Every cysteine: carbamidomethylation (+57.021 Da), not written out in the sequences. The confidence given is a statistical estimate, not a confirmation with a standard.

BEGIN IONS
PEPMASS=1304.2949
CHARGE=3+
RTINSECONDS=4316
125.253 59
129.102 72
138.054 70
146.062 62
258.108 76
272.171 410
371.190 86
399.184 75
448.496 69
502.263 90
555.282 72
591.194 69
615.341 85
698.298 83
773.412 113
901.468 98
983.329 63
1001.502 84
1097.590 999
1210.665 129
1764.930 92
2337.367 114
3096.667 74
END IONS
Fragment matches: [(1097.590, "y10+"), (272.171, "y2+"), (1210.665, "y11+"), (773.412, "y7+"), (901.468, "y8+"), (1764.930, "y16+"), (502.263, "y4+"), (371.190, "IQE internal"), (615.341, "y5+"), (258.108, "QE internal"), (399.184, "PSVD internal")]
Peptide call: DYKGFSPSVDWETVDFDSAPSIQELPVQSAITEPR (prob. 0.60)
Neutral mass: 3909.863 Da

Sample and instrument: Taxonomy: Homo sapiens. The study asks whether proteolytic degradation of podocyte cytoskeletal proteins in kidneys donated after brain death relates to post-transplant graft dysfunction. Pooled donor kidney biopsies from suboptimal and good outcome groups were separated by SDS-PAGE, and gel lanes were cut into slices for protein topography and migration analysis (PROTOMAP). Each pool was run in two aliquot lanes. Experimental condition: run type: fraction series; material: kidney cortex biopsy, pooled; fraction: gel slice 12. enzyme=trypsin. The mass spectrometer was Q Exactive HF.